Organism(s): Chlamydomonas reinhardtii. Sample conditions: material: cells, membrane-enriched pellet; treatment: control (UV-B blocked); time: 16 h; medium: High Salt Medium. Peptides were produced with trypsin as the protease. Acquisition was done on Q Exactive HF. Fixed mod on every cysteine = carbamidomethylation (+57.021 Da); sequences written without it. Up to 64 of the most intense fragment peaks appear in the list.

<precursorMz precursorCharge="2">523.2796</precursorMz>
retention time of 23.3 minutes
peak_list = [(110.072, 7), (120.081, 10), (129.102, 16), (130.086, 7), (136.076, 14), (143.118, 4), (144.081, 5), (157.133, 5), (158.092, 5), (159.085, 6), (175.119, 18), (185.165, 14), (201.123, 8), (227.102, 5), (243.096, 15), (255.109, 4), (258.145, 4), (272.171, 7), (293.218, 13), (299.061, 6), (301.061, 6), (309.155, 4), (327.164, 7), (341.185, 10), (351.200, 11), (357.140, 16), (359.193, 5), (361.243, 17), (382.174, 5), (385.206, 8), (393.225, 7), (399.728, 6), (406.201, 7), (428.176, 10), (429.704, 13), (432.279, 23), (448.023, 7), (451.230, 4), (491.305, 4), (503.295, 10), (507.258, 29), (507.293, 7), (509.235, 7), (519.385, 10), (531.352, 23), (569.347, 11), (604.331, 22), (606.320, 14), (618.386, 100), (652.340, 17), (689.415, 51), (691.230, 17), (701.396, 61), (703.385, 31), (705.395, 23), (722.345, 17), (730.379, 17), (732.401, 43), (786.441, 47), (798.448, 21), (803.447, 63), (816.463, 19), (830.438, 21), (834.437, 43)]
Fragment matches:
361.24: y3 +TIK
432.28: y4 +A
531.35: y5 +V
618.39: y6 +S
689.42: y7 +A
243.10: b2 +(fo)-DV
357.14: b3 +N
428.18: b4 +A
129.10: y1-H2O
130.09: y1-NH3
786.44: y8-NH3
393.23: y8-H2O^2
258.15: int. ASV
359.19: int. SVAT
Putative peptide: (fo)-DVNASVATIK
Confidence in the match: probable, 85%
Runners-up: none of these (unlikely, 15%)
Calculated mass: 1044.5451 Da | Share of listed intensity explained: 32% | Cleavages seen: 6 of 9 | Residues whose order the peaks leave open: D1-V2, T8-K10